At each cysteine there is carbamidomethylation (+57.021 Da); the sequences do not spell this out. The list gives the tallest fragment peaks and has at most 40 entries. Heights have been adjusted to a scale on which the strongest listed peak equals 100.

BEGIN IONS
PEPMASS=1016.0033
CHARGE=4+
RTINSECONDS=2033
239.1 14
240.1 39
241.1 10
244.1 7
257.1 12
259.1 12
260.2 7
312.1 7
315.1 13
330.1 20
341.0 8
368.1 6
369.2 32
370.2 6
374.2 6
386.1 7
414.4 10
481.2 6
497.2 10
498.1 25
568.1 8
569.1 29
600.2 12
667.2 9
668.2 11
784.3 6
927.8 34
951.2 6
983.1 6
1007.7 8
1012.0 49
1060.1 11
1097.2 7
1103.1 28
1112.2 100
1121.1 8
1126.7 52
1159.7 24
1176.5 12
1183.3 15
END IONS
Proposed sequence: QQEEAVAQDVLQEDQKPAAEPVSQQTQEAREPENIK, probability 90%
Chemical formula: C169H274N50O66
Calculated mass: 4059.9621 Da
Mass error: +5.4 ppm
Protein: Spore coat protein O (cotO, O31622)
Residues: 58-93
Protein's organism: Bacillus subtilis
Order taken from the database: V6-Q8, D9-Q15, K16-E20, P21-E31, P32-E33, N34-K36
Assignments:
239.1 → b2-H2O
240.1 → b2-NH3
257.1 → b2
368.1 → b3-H2O
369.2 → b3-NH3
370.2 → b3-NH3 iso1
374.2 → y3
386.1 → b3
497.2 → b4-H2O
498.1 → b4-NH3
568.1 → b5-H2O
569.1 → b5-NH3
600.2 → y5
667.2 → b6-H2O
668.2 → b6-NH3
784.3 → y21+++
927.8 → y16++
1060.1 → y28+++
1159.7 → y31+++
1183.3 → y32+++

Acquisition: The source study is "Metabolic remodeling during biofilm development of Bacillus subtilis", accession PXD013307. This sample is of Bacillus subtilis subsp. subtilis NCIB 3610 = ATCC 6051 = DSM 10 origin. The sample: strain: NCIB 3610; material: pellicle biofilm cells; time: 32 h. The peptides come from proteins digested with trypsin. The fragmentation method was HCD. The fragment scans are low resolution (about ±0.5 m/z).